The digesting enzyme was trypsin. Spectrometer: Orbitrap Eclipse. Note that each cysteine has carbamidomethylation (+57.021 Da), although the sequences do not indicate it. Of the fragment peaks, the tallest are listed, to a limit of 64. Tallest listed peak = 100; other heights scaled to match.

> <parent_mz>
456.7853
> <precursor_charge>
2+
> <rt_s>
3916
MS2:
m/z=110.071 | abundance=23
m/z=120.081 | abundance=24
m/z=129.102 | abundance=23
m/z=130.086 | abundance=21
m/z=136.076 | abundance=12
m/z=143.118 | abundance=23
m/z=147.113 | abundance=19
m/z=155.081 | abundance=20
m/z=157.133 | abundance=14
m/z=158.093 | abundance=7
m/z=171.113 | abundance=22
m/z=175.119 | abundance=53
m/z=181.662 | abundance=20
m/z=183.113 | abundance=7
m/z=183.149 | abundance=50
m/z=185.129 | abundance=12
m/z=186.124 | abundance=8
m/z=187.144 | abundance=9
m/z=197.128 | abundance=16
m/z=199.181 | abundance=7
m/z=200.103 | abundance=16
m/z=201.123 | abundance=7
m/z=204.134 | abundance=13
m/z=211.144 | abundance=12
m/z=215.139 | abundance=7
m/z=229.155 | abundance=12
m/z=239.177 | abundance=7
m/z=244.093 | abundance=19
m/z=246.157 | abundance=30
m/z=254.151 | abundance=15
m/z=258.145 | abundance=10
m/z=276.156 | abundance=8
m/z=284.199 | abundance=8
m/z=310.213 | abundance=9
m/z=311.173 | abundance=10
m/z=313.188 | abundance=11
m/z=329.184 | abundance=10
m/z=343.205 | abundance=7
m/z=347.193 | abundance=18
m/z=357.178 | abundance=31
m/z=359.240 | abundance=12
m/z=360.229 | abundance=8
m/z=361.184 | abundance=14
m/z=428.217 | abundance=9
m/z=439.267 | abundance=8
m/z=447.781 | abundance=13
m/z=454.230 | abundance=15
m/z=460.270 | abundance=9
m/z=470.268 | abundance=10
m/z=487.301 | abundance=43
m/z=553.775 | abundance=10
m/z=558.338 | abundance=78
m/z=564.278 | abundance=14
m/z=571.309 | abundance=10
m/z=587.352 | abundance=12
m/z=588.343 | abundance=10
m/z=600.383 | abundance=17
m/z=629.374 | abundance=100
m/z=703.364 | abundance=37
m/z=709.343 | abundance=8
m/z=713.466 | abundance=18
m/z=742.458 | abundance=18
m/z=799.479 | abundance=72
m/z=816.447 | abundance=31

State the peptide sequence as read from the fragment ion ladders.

With a charge of 2+, the precursor at m/z 456.7853 amounts to 911.556 Da as a neutral molecule.

y series, C-terminal residue first, counted from water plus a proton (19.018):
y1 175.119: +156.101 = R
y2 246.157: +71.038 = A
y3 359.240: +113.083 = L/I
y4 487.301: +128.061 = Q
y5 558.338: +71.037 = A
y6 629.374: +71.036 = A
y7 742.458: +113.084 = L/I
y8 799.479: +57.021 = G
MH+ exceeds the last y ion by 113.08, corresponding to L/I

b ladder, starting at 1.007 for a proton, read from the N-terminus:
b2 171.113: +170.106 = possibly A + V, or G + L/I (order not shown)
b3 284.199: +113.086 = L/I

Match: LGLAAQLAR, calculated mass 911.555 Da. Telling L from I takes more than these masses.

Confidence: 99%
Peak assignments:
143.118	a(2)
158.093	y(1)-NH3
171.113	b(2)
175.119	y(1)
246.157	y(2)
284.199	b(3)
313.188	int. AQL
359.240	y(3)
447.781	parent-H2O²⁺
470.268	y(4)-NH3
487.301	y(4)
558.338	y(5)
629.374	y(6)
742.458	y(7)
799.479	y(8)